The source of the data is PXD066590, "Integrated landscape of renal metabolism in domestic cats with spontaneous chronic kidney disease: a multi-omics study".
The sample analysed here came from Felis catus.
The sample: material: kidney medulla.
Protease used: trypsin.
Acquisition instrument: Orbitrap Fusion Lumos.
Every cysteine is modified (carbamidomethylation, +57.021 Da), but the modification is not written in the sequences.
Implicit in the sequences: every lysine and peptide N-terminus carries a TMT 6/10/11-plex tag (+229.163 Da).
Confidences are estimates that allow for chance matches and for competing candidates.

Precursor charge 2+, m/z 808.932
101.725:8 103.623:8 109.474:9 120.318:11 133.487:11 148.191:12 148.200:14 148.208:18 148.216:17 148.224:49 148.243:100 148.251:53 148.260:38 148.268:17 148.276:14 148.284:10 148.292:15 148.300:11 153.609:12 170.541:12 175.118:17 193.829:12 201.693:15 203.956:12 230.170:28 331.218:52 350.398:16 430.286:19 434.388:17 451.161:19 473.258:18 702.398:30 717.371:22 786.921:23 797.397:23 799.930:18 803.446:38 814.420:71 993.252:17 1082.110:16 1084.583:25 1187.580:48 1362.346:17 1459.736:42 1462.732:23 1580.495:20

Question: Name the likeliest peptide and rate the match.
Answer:
1. TVGTNTPPSPGFGR (confidence 99%)

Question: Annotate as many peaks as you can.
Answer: 175.118 (y1+ +R) | 717.371 (y7+) | 814.420 (y8+ +P) | 1187.580 (y12+) | 331.218 (b1+ +T) | 430.286 (b2+ +V) | 702.398 (b5+ +GTN) | 803.446 (b6+ +T) | 1084.583 (b9+ +PPS) | 797.397 (y8-NH3+) | 799.930 (prec-H2O++) | 230.170 (whole tag)

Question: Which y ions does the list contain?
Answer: y1, y7, y8 and y12.